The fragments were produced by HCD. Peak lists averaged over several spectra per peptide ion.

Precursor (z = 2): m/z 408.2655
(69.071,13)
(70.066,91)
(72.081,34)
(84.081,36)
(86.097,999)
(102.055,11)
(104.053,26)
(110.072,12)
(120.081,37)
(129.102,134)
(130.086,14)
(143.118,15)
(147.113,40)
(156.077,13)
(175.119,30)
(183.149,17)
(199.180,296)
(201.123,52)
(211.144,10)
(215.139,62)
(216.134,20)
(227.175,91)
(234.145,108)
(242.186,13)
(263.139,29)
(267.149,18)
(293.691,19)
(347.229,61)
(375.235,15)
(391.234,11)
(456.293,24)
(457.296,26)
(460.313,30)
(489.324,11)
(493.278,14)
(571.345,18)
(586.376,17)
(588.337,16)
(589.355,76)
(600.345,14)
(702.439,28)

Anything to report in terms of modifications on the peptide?
Negative.

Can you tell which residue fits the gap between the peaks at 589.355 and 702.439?
The observed gap, 113.084, agrees with the residue mass of leucine or isoleucine (L/I), 113.084.

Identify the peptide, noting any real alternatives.
LLELLSK [highly likely, 85%]; LLEILSK [less likely, 15%]

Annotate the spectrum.
84.081  imm K-NH3
86.097  imm L/I
102.055  imm E
129.102  y1-H2O
130.086  y1-NH3
147.113  y1
199.180  a2
201.123  LS internal
216.134  y2-H2O
227.175  b2
234.145  y2
347.229  y3
460.313  y4
571.345  y5-H2O
589.355  y5
702.439  y6

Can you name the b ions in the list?
b2.

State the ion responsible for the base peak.
m/z 86.097 is labelled imm L/I, which refers to the immonium ion of leucine or isoleucine.

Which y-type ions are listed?
y1, y2, y3, y4, y5 and y6.